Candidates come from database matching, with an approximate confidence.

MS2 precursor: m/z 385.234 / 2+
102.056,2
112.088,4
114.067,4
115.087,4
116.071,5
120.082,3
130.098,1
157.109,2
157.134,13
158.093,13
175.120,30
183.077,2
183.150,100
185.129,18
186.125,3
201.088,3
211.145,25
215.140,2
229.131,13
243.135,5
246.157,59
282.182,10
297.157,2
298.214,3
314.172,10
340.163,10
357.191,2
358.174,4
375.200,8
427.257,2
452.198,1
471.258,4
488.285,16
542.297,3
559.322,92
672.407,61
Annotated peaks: y1 175.120 | y2 246.157 | y3 375.200 | y4 488.285 | y5 559.322 | y6 672.407 | b2 211.145 | b3 282.182 | y1-H2O 157.109 | y1-NH3 158.093 | y2-NH3 229.131 | y3-H2O 357.191 | y3-NH3 358.174 | y4-NH3 471.258 | y5-NH3 542.297 | a2 183.150 | LA-CO internal 157.134 | EA-H2O internal 183.077 | LA internal 185.129 | EA internal 201.088 | LE-CO internal 215.140 | LE internal 243.135 | LAL internal 298.214 | ALE internal 314.172 | LALE internal 427.257 | imm. E 102.056 | imm. R-NH3 112.088
Hits:
* PLALEAR [confident]
Molecular formula: C34H60N10O10
Calculated monoisotopic mass: 768.4494 Da
Bonds covered: 6 of 6
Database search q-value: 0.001
Taxon: Homo sapiens
Observed mass: 768.453 Da
Residues the ladder does not order: none

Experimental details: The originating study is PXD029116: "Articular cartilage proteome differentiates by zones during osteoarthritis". Derived from Homo sapiens. Recorded for this sample: material: articular cartilage; extract: deep zone. Enzyme used for proteolysis: trypsin. The mass spectrometer used for acquisition was Q Exactive.